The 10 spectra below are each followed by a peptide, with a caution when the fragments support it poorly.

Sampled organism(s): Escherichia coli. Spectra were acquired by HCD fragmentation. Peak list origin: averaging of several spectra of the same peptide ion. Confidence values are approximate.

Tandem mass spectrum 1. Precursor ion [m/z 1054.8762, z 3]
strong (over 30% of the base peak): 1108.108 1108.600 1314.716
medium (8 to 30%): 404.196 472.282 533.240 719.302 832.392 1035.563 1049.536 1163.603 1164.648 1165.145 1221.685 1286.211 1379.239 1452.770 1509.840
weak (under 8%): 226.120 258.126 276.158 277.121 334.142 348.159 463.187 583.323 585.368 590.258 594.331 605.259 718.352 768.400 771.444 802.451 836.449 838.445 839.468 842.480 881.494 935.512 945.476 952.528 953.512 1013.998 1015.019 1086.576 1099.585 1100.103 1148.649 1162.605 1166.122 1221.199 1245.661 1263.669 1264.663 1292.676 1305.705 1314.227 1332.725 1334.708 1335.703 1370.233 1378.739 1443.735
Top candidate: [Methylthio]-AAAFEGELIPASQIDRLATLPTYEEAIAR
Confidence in the match: fairly high, 90%
Could also be: none found
PTMs: methylthio (MMTS) blocking on the N-terminus; Species: Escherichia coli; Order not shown by the fragments: A1-F4, G6-E7, P10-D15, R16-L17, P21-R29
Peak labels:
334.142 internal-FEG
348.159 internal-AFE
463.187 internal-FEGE
802.451 y14^2
1049.536 y9
1099.585 y20-NH3^2
1100.103 y20-NH3^2 iso1
1108.108 y20^2
1162.605 y10
1164.648 y21^2
1165.145 y21^2 iso1
1221.199 y22^2
1245.661 y11-H2O
1263.669 y11
1264.663 y11 iso1
1305.705 y24-NH3^2
1314.227 y24^2
1334.708 y12
1335.703 y12 iso1
1370.233 y25-NH3^2
1378.739 y25^2
1443.735 y26-NH3^2

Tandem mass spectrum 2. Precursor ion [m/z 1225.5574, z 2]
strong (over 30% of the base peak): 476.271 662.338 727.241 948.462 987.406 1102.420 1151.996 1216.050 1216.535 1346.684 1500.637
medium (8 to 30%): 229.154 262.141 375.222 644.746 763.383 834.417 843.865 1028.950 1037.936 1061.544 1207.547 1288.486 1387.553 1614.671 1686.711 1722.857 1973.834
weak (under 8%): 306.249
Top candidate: CGRCGHDLFDGEVINATGETLDK
Confidence in the match: fairly high, 90%
Could also be: none found
PTMs: none; Species: Escherichia coli; Order not shown by the fragments: C1-D10, G11-V13, G18-E19, D22-K23
Peak labels:
262.141 y2
375.222 y3
476.271 y4
662.338 y6
763.383 y7
834.417 y8
948.462 y9
1061.544 y10
1216.535 p-H2O^2
1346.684 y13

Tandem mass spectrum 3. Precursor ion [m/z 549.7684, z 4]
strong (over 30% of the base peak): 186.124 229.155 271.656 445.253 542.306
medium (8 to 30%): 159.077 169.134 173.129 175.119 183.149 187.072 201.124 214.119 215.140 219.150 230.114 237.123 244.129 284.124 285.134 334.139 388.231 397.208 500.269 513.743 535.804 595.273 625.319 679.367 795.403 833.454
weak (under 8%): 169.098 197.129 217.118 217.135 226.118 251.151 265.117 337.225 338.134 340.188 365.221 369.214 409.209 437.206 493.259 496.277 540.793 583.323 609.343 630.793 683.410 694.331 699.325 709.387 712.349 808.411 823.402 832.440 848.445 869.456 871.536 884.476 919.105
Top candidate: DAFVGPTLIAYSMEHPGAAAR and a sodium ion in place of a proton (+21.982 Da), position not fixed by the fragments
Confidence in the match: high, 99%
Could also be: none found
Species: Escherichia coli
Peak labels:
175.119 y1
214.119 internal-AAA
226.118 internal-PGA
271.656 y6^2
340.188 y7^2
369.214 internal-GPTL
388.231 y4
445.253 y5
513.743 y10^2
542.306 y6
595.273 y11^2
630.793 y12^2
679.367 y7
795.403 a8
808.411 y8
823.402 b8

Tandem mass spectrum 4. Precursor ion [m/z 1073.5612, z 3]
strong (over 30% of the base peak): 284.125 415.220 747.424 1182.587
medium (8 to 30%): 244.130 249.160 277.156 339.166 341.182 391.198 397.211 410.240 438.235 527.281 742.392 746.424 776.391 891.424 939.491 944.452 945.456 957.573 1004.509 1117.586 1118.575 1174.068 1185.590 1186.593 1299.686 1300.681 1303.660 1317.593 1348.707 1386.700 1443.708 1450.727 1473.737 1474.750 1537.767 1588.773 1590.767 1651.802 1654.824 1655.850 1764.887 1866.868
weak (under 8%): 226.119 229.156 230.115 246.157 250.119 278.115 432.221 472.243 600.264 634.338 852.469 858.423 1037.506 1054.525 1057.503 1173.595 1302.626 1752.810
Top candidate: ITGIQITKAANDDLLNSFWLLDSEKGEAR
Confidence in the match: high, 99%
Could also be: none found
PTMs: none; Species: Escherichia coli; Order not shown by the fragments: I1-K8, A9-N11, S23-K25, G26-E27, A28-R29
Peak labels:
246.157 y2
432.221 y4
776.391 y7
891.424 y8
939.491 y16^2
1004.509 y9
1054.525 y18^2
1117.586 y10
1118.575 y10 iso1
1173.595 y21-H2O^2
1174.068 y21-NH3^2
1182.587 y21^2
1303.660 y11
1450.727 y12
1537.767 y13
1651.802 y14
1764.887 y15

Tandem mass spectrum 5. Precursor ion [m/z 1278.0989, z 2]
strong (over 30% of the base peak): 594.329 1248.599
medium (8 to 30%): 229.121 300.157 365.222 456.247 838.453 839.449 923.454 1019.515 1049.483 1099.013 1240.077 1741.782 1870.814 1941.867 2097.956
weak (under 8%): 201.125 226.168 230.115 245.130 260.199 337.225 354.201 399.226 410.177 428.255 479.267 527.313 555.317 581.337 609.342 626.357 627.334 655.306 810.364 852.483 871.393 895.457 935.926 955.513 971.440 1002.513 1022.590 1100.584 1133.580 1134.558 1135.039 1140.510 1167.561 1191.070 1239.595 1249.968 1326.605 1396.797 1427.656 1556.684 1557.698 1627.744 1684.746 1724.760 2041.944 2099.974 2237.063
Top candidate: DLAVGVAEGGAETWC[Carbamidomethyl]DRELYCLK
Confidence in the match: fairly high, 90%
Could also be: none found
PTMs: carbamidomethylation on C15; Species: Escherichia coli; Order not shown by the fragments: D1-L2, E8-C21, L22-K23
Peak labels:
201.125 a2
229.121 b2
260.199 y2
300.157 b3
399.226 b4
428.255 a5
456.247 b5
555.317 b6
626.357 b7
2099.974 y18

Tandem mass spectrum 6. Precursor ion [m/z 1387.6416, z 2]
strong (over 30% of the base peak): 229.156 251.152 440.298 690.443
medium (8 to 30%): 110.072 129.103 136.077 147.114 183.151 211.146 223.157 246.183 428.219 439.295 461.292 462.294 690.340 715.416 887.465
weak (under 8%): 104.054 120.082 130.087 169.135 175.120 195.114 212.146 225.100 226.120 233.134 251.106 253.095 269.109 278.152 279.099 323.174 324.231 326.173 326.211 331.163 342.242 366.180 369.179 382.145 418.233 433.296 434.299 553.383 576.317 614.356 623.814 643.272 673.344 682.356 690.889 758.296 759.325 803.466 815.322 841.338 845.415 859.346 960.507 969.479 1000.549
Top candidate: M[Oxidation]AMHGVDTP[Oxidation]IDYLNSHGTSTPVGDVK
Confidence in the match: very low, 30%
Could also be: M[Oxidation]AMHGVDTPIDYLNSH[Oxidation]GTSTPVGDVK (very low, 25%); MAM[Oxidation]HGVDTP[Oxidation]IDYLNSHGTSTPVGDVK (very low, 20%); MAM[Oxidation]HGVDTPIDYLNSH[Oxidation]GTSTPVGDVK (very low, 15%)
Same sequence; the site is what is uncertain.
Species: Escherichia coli
Peak labels (first sequence):
104.054 M immonium
110.072 H immonium
129.103 y1-H2O
130.087 y1-NH3
136.077 Y immonium
147.114 y1
229.156 y2-NH3
246.183 y2
369.179 internal-PVGD
418.233 y4
614.356 y6
643.272 b6
758.296 b7
841.338 b8-H2O
845.415 y16^2
859.346 b8
960.507 y10

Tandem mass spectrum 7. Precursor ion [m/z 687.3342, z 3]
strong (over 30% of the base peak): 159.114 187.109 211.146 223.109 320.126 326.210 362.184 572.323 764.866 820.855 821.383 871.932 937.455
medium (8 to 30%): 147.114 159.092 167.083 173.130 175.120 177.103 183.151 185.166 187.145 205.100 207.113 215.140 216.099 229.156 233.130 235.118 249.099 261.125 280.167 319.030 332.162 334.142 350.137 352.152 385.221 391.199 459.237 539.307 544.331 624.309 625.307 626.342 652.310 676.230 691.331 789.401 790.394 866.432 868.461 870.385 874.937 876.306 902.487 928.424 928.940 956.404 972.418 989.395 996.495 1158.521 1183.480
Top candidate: SVMTLFSGPTDIYSHQVR and a sodium ion in place of a proton (+21.982 Da), position not fixed by the fragments
Confidence in the match: high, 99%
Could also be: none found
Species: Escherichia coli
Peak labels:
159.114 a2
175.120 y1
187.109 b2
187.145 internal-TL-CO
215.140 internal-TL
332.162 internal-VMT
334.142 internal-TD[Cation:Na]I-H2O
352.152 internal-TD[Cation:Na]I
385.221 y3-NH3
539.307 y4
625.307 y16^3
626.342 y5
691.331 y12^2
764.866 y13^2
789.401 y6
790.394 y6 iso1
871.932 y15^2
902.487 y7
928.940 y16-NH3^2
937.455 y16^2
1158.521 b11

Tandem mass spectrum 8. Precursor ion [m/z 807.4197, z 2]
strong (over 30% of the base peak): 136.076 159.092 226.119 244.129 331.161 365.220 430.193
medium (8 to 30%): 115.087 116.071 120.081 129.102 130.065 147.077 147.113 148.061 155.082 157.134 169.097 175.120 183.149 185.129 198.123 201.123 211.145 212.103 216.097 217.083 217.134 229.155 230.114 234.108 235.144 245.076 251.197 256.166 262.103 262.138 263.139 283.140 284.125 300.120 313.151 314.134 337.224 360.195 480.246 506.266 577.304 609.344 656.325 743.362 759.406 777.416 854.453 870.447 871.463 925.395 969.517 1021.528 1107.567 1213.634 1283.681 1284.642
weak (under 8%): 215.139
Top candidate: IATDPFVGNLT[Oxidation]FFR
Confidence in the match: fairly high, 90%
Could also be: none found
PTMs: oxidation on T11; Species: Escherichia coli; Order not shown by the fragments: I1-A2, T3-D4, P5-F6, G8-F13
Peak labels:
120.081 F immonium
157.134 a2
175.120 y1
185.129 b2
480.246 b5-H2O
656.325 y11-NH3^2
870.447 y7
871.463 y7 iso1
969.517 y8
1213.634 y10

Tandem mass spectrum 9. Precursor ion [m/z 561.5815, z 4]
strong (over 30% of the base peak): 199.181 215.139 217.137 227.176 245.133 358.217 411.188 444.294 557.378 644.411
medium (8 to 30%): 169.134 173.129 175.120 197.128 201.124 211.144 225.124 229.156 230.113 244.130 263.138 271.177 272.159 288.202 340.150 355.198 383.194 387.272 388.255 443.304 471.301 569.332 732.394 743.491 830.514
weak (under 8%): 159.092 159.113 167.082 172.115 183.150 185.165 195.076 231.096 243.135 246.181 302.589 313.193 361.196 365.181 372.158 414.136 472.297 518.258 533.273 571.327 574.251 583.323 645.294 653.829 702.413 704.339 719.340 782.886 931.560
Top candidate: IIMLIP[Oxidation]TGTSVGLTSVSLGVIR
Confidence in the match: fairly high, 85%
Could also be: IIM[Oxidation]LIPTGTSVGLTSVSLGVIR (very low, 10%)
Same sequence; the site is what is uncertain.
PTMs: oxidation on P6; Species: Escherichia coli; Order not shown by the fragments: I5-L13, S15-V16
Peak labels (first sequence):
173.129 internal-SL-CO
175.120 y1
197.128 internal-LT-H2O
199.181 a2
201.124 internal-SL
215.139 internal-LT
217.137 internal-IM-CO
227.176 b2
244.130 internal-SVG
245.133 internal-IM
271.177 y2-NH3
272.159 internal-GLT
288.202 y2
358.217 b3
387.272 y3
443.304 a4
444.294 y4
471.301 b4
472.297 b4 iso1
557.378 y5
644.411 y6
830.514 y8
931.560 y9

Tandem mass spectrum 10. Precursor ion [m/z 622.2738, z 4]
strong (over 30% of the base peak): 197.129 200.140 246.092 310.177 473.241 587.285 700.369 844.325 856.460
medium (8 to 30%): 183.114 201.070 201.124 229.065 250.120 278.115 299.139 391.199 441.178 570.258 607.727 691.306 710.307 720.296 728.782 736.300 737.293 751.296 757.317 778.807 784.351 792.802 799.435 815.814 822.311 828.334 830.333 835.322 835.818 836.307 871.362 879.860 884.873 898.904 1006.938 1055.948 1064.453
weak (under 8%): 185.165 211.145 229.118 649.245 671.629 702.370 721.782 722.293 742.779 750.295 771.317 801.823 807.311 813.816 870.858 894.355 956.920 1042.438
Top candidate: MNIDTDTQWATWEGVLNYYK with a potassium ion in place of a proton (+37.956 Da); the site is not settled
Confidence in the match: fairly high, 90%
Could also be: none found
Species: Escherichia coli
Peak labels:
229.065 b2-NH3
246.092 b2
310.177 y2
391.199 internal-LNY
441.178 internal-NYY
473.241 y3
570.258 y4-NH3
587.285 y4
700.369 y5
799.435 y6
856.460 y7
1006.938 y16^2
1055.948 y17-NH3^2
1064.453 y17^2